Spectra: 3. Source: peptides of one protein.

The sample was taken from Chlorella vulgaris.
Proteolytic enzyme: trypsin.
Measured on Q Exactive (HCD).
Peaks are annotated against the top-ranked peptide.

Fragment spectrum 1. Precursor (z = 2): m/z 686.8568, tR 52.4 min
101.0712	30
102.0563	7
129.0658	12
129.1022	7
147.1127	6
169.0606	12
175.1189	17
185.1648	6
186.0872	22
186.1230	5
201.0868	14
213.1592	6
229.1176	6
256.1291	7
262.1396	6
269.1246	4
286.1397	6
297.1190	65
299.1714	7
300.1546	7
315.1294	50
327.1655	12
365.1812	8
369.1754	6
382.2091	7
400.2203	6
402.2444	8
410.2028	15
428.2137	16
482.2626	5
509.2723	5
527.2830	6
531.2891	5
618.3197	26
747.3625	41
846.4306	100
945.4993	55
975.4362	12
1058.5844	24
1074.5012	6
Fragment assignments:
y_1 +R 175.1189
y_3 +QV 402.2444
y_4 +E 531.2891
y_5 +S 618.3197
y_6 +E 747.3625
y_7 +V 846.4306
y_8 +V 945.4993
y_9 +L 1058.5844
b_3 +EGQ 315.1294
b_4 +L 428.2137
b_5 +V 527.2830
y_6-H2O(2+) 365.1812
b_2-H2O 169.0606
b_3-H2O 297.1190
b_4-H2O 410.2028
b_5-H2O 509.2723
a_1 102.0563
a_4 400.2203
LV-CO internal 185.1648
GQ internal 186.0872
LV internal 213.1592
VE internal 229.1176
GQL internal 299.1714
immonium Q 101.0712
Proposed peptides:
#1 EGQLVVESEQVR (prob. 0.99)

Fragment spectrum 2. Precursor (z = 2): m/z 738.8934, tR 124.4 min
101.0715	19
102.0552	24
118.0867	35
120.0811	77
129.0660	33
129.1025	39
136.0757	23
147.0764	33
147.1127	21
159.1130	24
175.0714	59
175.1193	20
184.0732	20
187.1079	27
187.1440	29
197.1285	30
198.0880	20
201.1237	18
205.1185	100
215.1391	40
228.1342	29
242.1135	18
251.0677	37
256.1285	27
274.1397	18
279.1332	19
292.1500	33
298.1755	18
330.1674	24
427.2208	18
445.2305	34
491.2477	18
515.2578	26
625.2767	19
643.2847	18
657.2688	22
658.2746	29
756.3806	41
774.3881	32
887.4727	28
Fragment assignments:
y_1 +V 118.0867
y_2 +S 205.1185
y_3 +S 292.1500
y_6 +AGA 491.2477
b_2 +IT 215.1391
b_4 +TE 445.2305
b_7 +LSE 774.3881
b_8 +I 887.4727
y_2-H2O 187.1079
y_3-H2O 274.1397
b_2-H2O 197.1285
b_3-H2O 298.1755
b_4-H2O 427.2208
b_7-H2O 756.3806
a_2 187.1440
AG-CO internal 101.0715
AG internal 129.0660
SS-CO internal 147.0764
SS internal 175.0714
LS internal 201.1237
VAG internal 228.1342
ELS internal 330.1674
immonium E 102.0552
Proposed peptides:
#1 ITTELSEIVAGASSV (prob. 0.99)

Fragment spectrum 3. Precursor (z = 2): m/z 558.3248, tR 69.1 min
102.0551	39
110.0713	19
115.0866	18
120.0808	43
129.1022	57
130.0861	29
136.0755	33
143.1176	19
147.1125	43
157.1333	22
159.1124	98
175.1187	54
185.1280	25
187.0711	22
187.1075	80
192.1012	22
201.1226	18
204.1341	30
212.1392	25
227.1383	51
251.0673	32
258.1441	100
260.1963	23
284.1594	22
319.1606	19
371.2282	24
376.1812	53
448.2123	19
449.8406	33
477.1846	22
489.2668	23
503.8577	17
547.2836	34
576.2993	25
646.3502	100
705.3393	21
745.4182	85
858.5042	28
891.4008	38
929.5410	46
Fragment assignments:
y_1 +R 175.1187
y_4 +TGD 448.2123
y_5 +V 547.2836
y_6 +V 646.3502
y_7 +V 745.4182
y_8 +L 858.5042
y_9 +A 929.5410
b_2 +SV 187.1075
b_3 +A 258.1441
b_4 +L 371.2282
a_2 159.1124
AL-CO internal 157.1333
AL internal 185.1280
VT internal 201.1226
Proposed peptides:
#1 SVALVVVTGDR (prob. 0.99)

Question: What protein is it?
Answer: F-ATPase gamma subunit (D9Q98_000222, A0A9D4TY13).

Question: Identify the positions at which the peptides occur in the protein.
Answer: SVALVVVTGDR (109-119), EGQLVVESEQVR (253-264), ITTELSEIVAGASSV (341-355).

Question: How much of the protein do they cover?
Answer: The coverage comes to 38 of 355 residues, or 11%.